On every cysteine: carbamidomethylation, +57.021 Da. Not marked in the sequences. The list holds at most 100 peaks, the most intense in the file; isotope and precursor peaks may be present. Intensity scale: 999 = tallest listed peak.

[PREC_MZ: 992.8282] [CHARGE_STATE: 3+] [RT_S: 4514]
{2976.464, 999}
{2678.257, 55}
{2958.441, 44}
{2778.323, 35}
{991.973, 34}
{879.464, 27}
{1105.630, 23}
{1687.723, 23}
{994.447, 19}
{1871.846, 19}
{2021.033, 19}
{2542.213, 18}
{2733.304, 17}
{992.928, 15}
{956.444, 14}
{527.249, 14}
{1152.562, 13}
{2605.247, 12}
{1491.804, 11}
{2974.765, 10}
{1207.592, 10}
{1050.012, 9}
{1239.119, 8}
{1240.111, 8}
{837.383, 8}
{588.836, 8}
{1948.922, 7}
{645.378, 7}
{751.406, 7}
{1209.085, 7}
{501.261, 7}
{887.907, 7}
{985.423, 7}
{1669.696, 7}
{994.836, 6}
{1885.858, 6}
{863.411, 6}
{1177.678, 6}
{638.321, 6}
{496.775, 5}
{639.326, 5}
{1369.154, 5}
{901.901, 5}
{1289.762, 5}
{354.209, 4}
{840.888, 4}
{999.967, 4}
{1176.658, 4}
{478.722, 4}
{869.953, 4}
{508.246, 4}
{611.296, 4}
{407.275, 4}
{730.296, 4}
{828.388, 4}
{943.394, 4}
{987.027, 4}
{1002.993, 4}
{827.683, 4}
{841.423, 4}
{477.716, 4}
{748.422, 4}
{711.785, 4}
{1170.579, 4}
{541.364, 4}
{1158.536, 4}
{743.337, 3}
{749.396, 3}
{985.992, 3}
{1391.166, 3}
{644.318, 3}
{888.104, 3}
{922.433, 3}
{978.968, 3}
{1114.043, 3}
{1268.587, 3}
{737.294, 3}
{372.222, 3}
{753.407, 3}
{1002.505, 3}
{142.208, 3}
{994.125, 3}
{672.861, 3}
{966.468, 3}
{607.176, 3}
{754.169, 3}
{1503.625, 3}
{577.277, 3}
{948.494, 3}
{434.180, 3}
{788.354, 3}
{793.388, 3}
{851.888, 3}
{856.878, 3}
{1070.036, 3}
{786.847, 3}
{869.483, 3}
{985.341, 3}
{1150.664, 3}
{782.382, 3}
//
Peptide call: VVVHENYDPVSMDSDLALLQLHEQPK 90%
Mods: none
Chemical formula: C131H206N34O43S
Precursor error: -2.4 ppm
Bond coverage: 18 of 25
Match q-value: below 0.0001
Observed mass: 2975.463 Da
Fragment assignments: 354.209 [y3-H2O]; 372.222 [y3]; 478.722 [b8^2]; 496.775 [y8^2]; 501.261 [y4]; 527.249 [b9^2]; 588.836 [y10^2]; 611.296 [b11-H2O^2]; 638.321 [y5]; 645.378 [y11^2]; 743.337 [b13^2]; 751.406 [y6]; 786.847 [b14^2]; 841.423 [b7]; 879.464 [y7]; 956.444 [b8]; 1002.505 [y18-NH3^2]; 1105.630 [y9]; 1152.562 [b10]; 1176.658 [y10]; 1289.762 [y11]; 1491.804 [y13]; 1669.696 [b15-H2O]; 1687.723 [b15]; 1871.846 [b17]; 2021.033 [y18]; 2542.213 [y22]; 2605.247 [b23]; 2733.304 [b24]; 2778.323 [y24]; 2976.464 [precursor]

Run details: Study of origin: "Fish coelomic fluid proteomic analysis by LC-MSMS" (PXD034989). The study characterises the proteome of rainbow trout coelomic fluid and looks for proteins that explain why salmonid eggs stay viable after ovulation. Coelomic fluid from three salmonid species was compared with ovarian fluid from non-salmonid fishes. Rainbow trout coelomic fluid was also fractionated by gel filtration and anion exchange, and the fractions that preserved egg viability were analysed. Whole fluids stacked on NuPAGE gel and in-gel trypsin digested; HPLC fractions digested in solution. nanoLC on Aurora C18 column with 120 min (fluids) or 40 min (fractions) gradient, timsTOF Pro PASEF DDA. Digestion: trypsin. The measurements were made on timsTOF Pro.